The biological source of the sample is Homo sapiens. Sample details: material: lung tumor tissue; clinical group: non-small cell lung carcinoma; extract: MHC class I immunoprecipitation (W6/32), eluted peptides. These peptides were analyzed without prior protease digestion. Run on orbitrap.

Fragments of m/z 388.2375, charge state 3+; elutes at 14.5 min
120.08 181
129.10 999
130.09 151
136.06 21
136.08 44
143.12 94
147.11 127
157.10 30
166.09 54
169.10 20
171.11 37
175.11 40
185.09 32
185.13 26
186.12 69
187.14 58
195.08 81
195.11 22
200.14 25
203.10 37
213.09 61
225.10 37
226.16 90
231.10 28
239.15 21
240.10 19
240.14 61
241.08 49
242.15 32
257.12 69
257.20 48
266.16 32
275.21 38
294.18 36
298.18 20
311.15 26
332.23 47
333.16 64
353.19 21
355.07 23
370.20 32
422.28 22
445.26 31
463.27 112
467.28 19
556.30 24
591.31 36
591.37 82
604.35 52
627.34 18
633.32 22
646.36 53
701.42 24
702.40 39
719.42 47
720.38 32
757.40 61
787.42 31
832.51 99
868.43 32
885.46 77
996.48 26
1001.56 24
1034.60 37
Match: KTTLQKMGKK
P(correct): 99%
Alternative assignments: nothing close
Modified residues: none
Chemical formula: C50H95N15O14S
Calculated mass: 1161.6904 Da
Precursor mass error: +0.3 ppm
Matched intensity: 48%
Cleavages seen: 9 of 9
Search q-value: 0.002
Protein match: Chromobox protein homolog 3 (CBX3, Q13185)
Order not shown by the fragments: none
Matched peaks:
120.08 181 n/a
129.10 999 y1-H2O
130.09 151 y1-NH3
136.06 21 n/a
136.08 44 n/a
143.12 94 n/a
147.11 127 y1
157.10 30 b3-H2O^2+
166.09 54 n/a
169.10 20 n/a
171.11 37 n/a
175.11 40 n/a
185.09 32 n/a
185.13 26 n/a
186.12 69 n/a
187.14 58 n/a
195.08 81 n/a
195.11 22 n/a
200.14 25 n/a
203.10 37 n/a
213.09 61 n/a
225.10 37 n/a
226.16 90 n/a
231.10 28 n/a
239.15 21 n/a
240.10 19 n/a
240.14 61 n/a
241.08 49 n/a
242.15 32 n/a
257.12 69 n/a
257.20 48 y2-H2O
266.16 32 n/a
275.21 38 y2
294.18 36 n/a
298.18 20 n/a
311.15 26 n/a
332.23 47 y3
333.16 64 n/a
353.19 21 n/a
355.07 23 n/a
370.20 32 n/a
422.28 22 n/a
445.26 31 y4-H2O
463.27 112 y4
467.28 19 y8^2+
556.30 24 n/a
591.31 36 n/a
591.37 82 y5
604.35 52 n/a
627.34 18 n/a
633.32 22 n/a
646.36 53 n/a
701.42 24 n/a
702.40 39 y6-NH3
719.42 47 y6
720.38 32 n/a
757.40 61 n/a
787.42 31 n/a
832.51 99 y7
868.43 32 n/a
885.46 77 n/a
996.48 26 n/a
1001.56 24 n/a
1034.60 37 y9